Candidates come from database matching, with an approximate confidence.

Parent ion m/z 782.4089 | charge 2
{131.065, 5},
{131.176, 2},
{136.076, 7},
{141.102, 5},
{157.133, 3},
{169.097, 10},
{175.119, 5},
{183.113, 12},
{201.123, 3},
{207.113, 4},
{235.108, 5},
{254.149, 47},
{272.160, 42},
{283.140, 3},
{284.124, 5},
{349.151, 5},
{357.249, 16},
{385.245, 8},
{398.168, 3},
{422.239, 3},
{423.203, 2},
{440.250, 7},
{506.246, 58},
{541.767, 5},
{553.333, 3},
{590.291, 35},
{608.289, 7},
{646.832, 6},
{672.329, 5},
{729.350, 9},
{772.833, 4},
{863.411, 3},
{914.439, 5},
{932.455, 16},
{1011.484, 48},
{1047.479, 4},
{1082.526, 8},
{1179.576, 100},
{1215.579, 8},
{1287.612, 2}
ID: ISALPAPGQGPAEAER [99%]
Modified residues: none
Share of listed intensity explained: 82%
Bond coverage: 9 of 15
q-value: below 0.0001
Residues the ladder does not order: I1-S2, G8-Q9, P11-E15
Peak labels:
int PA-CO	141.10
int PA	169.10
y(1)	175.12
b(2)-H2O	183.11
b(2)	201.12
b(3)-H2O	254.15
b(3)	272.16
int PGQ	283.14
a(4)	357.25
b(4)	385.25
y(10) 2+	506.25
y(11) 2+	541.77
b(6)	553.33
y(12) 2+	590.29
y(13) 2+	646.83
y(6)	672.33
y(7)	729.35
y(9)	914.44
y(10)	1011.48
y(11)	1082.53
y(12)	1179.58

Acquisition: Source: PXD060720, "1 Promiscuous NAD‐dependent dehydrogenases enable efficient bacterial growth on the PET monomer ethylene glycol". The analysed material came from Paracoccus denitrificans SD1. Sample details: material: cells. Digestion: trypsin. Recorded with HCD fragmentation (instrument: Orbitrap Exploris 480).